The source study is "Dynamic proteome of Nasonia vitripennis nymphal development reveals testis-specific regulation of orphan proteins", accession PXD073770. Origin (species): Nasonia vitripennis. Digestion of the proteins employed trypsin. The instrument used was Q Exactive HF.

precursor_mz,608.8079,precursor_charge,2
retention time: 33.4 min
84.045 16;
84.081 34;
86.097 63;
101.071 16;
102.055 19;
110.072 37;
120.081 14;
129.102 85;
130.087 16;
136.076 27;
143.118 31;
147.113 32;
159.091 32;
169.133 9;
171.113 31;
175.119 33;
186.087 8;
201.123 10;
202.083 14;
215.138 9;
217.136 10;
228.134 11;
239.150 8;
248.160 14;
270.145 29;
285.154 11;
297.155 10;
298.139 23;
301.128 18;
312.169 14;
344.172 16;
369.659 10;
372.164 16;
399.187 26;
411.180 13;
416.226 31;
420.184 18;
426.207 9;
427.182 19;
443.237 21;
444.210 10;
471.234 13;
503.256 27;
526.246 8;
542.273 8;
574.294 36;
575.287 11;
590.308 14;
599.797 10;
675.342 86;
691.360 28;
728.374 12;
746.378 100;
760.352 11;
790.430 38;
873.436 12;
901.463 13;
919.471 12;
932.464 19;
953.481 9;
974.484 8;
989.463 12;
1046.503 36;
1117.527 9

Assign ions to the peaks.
{"y1 +R": 175.12, "y4 +PGS": 416.23, "y5 +S": 503.26, "y6 +A": 574.29, "y7 +T": 675.34, "y8 +A": 746.38, "y9 +W": 932.46, "y11 +GG": 1046.50, "y12 +A": 1117.53, "b2 +VA": 171.11, "b3 +G": 228.13, "b4 +G": 285.15, "b5 +W": 471.23, "b6 +A": 542.27, "y8-H2O": 728.37, "a2": 143.12, "a5": 443.24, "parent-H2O^2": 599.80, "int AGG": 186.09, "int GGW": 301.13, "int AGGW": 372.16, "W immonium": 159.09}

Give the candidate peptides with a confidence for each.
#1 VAGGWATASPGSR - 99%

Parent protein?
HMG box domain-containing protein (A0A7M7QCE3), residues 7 to 19; number of other genes with the same peptide: 1.

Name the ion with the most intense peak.
m/z 746.378 is y8: the last 8 residues (ATASPGSR), charge 1+.

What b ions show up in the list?
b2, b3, b4, b5 and b6.